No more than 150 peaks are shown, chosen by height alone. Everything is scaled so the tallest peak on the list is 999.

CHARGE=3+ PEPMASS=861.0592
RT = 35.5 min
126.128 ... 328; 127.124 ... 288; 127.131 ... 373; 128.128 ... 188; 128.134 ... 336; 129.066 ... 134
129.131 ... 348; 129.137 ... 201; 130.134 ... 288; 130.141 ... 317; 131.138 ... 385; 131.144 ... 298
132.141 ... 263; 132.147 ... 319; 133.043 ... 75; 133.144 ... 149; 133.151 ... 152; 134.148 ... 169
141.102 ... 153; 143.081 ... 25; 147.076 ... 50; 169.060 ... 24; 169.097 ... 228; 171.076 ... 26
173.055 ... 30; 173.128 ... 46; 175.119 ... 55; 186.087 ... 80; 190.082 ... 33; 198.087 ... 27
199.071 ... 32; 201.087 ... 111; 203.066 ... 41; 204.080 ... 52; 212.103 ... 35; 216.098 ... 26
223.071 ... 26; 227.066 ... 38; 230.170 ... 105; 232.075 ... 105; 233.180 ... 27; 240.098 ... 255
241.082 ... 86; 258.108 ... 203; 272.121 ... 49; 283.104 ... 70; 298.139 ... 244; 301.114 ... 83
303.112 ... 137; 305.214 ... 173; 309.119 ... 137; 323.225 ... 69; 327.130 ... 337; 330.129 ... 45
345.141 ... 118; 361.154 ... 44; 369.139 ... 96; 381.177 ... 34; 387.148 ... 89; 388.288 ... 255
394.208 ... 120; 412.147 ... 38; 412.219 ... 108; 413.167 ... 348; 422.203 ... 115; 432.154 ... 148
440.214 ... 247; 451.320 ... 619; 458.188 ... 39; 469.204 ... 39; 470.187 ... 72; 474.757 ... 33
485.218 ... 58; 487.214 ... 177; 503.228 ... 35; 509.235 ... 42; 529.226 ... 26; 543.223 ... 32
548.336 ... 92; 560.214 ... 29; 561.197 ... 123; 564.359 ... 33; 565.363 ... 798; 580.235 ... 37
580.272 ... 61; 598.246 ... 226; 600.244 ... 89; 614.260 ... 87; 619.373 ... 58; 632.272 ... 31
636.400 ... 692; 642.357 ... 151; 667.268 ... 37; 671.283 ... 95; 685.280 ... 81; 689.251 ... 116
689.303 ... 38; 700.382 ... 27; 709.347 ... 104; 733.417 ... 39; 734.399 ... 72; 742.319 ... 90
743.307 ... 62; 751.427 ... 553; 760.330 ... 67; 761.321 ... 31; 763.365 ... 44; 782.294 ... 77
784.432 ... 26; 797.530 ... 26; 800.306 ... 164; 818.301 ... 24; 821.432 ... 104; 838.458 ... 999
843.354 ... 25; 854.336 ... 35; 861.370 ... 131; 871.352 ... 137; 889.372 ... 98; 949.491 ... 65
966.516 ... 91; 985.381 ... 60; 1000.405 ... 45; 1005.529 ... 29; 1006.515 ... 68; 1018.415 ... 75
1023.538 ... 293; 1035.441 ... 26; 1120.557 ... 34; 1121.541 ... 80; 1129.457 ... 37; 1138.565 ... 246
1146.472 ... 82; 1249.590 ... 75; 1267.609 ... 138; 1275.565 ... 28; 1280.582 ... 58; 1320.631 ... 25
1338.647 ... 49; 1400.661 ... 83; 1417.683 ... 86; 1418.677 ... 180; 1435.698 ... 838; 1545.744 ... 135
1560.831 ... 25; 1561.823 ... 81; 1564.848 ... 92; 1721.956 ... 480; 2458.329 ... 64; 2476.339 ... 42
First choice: EQSIC(+57.02)AAEEQPAEDGQSDANK(+304.21)
P(correct): 99%
Modified residues: carbamidomethylation on C5 and a TMTpro tag on K21
Monoisotopic mass: 2580.1570 Da
Matched intensity: 77%
Backbone bonds with an ion: 16 of 20
From protein: SEC63 homolog, protein translocation regulator (Sec63, A0A8I5ZYJ9)
Residues: 486-506
Precursor neutral mass: 2580.156 Da
Peak assignments: 126.13 -> reporter ion; 127.12 -> reporter ion; 127.13 -> reporter ion; 128.13 -> reporter ion; 128.13 -> reporter ion; 129.13 -> reporter ion; 129.14 -> reporter ion; 130.13 -> reporter ion; 130.14 -> reporter ion; 131.14 -> reporter ion; 131.14 -> reporter ion; 132.14 -> reporter ion; 132.15 -> reporter ion; 133.04 -> imm C(cam); 133.14 -> reporter ion; 133.15 -> reporter ion; 134.15 -> reporter ion; 141.10 -> internal PA-CO; 143.08 -> internal AA; 169.10 -> internal PA; 173.06 -> internal DG; 186.09 -> internal GQ; 198.09 -> internal QS-H2O; 201.09 -> internal AE; 203.07 -> internal SD; 204.08 -> internal C(+57.02)A-CO; 216.10 -> internal QS; 232.08 -> internal C(+57.02)A; 240.10 -> b2-H2O; 241.08 -> b2-NH3; 258.11 -> b2; 298.14 -> internal PAE; 301.11 -> internal DGQ; 303.11 -> internal C(+57.02)AA; 305.21 -> whole tag; 327.13 -> b3-H2O; 330.13 -> internal AEE; 345.14 -> b3; 361.15 -> internal SIC(+57.02); 369.14 -> internal EEQ-H2O; 387.15 -> internal EEQ; 413.17 -> internal PAED; 432.15 -> internal C(+57.02)AAE; 440.21 -> b4-H2O; 451.32 -> y1; 458.19 -> internal AEEQ; 470.19 -> internal PAEDG; 474.76 -> y6-H2O 2+; 548.34 -> y2-NH3; 565.36 -> y2; 598.25 -> internal PAEDGQ; 600.24 -> b5-H2O; 619.37 -> y3-NH3; 636.40 -> y3; 671.28 -> b6-H2O; 709.35 -> y11-H2O 2+; 733.42 -> y4-H2O; 734.40 -> y4-NH3; 742.32 -> b7-H2O; 743.31 -> b7-NH3; 751.43 -> y4; 760.33 -> b7; 821.43 -> y5-NH3; 838.46 -> y5; 889.37 -> b8; 949.49 -> y6-NH3; 966.52 -> y6; 1000.41 -> b9-H2O; 1005.53 -> y7-H2O; 1006.52 -> y7-NH3; 1018.42 -> b9; 1023.54 -> y7; 1120.56 -> y8-H2O; 1121.54 -> y8-NH3; 1138.57 -> y8; 1146.47 -> b10; 1249.59 -> y9-H2O; 1267.61 -> y9; 1320.63 -> y10-H2O; 1338.65 -> y10; 1417.68 -> y11-H2O; 1418.68 -> y11-NH3; 1435.70 -> y11; 1545.74 -> y12-H2O

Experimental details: Organism: Rattus norvegicus. The sample: material: hippocampus; time: young adult (8 weeks old at start); tmt mix: ethanol gavage and water gavage rats; fraction: 18. Protease: trypsin. The instrument in this experiment was Q Exactive HF.